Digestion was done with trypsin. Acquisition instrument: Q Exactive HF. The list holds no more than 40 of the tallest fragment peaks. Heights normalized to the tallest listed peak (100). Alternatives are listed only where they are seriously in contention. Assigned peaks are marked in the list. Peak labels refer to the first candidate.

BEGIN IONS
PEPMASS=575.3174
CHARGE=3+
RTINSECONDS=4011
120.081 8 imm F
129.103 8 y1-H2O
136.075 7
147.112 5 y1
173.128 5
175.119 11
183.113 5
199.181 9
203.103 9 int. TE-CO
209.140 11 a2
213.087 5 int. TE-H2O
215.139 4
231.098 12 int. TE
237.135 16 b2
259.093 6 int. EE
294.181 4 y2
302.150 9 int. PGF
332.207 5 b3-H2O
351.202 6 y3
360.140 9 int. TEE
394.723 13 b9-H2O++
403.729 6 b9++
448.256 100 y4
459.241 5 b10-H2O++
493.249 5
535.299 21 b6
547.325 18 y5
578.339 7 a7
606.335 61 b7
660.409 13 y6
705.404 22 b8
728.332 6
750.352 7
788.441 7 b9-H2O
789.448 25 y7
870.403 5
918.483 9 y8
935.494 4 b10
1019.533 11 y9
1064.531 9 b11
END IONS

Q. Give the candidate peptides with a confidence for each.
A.
1) HVIGGAAVTEEIVPGFK: 99%